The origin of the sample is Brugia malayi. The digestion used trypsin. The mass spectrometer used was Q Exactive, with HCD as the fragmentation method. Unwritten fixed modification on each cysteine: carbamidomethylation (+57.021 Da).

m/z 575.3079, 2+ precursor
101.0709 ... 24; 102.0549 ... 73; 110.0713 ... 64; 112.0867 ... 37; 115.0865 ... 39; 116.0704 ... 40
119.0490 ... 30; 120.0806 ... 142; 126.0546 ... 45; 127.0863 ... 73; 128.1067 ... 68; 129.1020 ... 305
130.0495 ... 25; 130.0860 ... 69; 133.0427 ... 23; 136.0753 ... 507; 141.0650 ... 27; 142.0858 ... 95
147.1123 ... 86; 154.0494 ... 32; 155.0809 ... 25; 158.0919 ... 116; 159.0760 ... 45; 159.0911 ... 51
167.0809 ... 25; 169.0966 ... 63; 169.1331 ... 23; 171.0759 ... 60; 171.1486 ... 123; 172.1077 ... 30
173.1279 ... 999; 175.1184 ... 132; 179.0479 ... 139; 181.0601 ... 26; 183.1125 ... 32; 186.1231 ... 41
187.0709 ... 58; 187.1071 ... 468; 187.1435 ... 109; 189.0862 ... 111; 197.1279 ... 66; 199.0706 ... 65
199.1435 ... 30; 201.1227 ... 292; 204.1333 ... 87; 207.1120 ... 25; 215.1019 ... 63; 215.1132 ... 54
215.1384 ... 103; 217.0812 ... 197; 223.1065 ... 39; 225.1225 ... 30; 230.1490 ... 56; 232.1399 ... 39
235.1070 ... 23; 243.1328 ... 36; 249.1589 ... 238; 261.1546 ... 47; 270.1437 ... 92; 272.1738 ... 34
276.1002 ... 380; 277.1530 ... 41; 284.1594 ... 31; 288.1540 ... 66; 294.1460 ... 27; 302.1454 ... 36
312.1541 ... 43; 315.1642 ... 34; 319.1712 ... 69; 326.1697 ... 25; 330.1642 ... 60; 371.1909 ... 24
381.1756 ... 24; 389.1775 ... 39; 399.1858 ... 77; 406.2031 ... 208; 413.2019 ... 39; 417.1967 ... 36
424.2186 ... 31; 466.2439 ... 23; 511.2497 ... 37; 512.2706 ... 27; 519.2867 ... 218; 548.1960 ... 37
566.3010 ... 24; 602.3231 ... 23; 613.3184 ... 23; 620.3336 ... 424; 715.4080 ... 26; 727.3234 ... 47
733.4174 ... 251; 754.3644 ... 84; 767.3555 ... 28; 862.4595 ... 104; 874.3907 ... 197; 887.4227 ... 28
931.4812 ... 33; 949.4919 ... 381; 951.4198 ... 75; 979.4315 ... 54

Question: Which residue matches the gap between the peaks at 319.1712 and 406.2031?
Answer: Delta = 87.0319; match: serine (S) (residue mass 87.0320).

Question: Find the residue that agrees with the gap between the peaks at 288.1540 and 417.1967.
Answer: The spacing comes out at 129.0427. That corresponds to glutamate (E), residue mass 129.0426.

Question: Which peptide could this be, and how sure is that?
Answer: SLSELTLSSGR
Match confidence: confident

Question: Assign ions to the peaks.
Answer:
E immonium 102.0549
R-17 immonium 112.0867
y1-17 158.0919
a2 173.1279
y1 175.1184
b2-18 183.1125
int LT-28 187.1435
int SE-28 189.0862
int LT-18 197.1279
int SE-18 199.0706
b2 201.1227
y2-17 215.1132
int LT 215.1384
int SE 217.0812
int EL-18 225.1225
y2 232.1399
int EL 243.1328
b3-18 270.1437
b3 288.1540
y3-17 302.1454
int LSE-18 312.1541
y3 319.1712
int LSE 330.1642
y4-17 389.1775
b4-18 399.1858
y4 406.2031
b4 417.1967
y9-18^2+ 466.2439
b5-18 512.2706
y5 519.2867
p-18^2+ 566.3010
y6-18 602.3231
b6-18 613.3184
y6 620.3336
y7-18 715.4080
y7 733.4174
y8 862.4595
y9-18 931.4812
y9 949.4919

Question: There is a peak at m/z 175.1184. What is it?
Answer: The ion y1 gives the peak at m/z 175.1184; it corresponds to the last residue (R), charge 1+.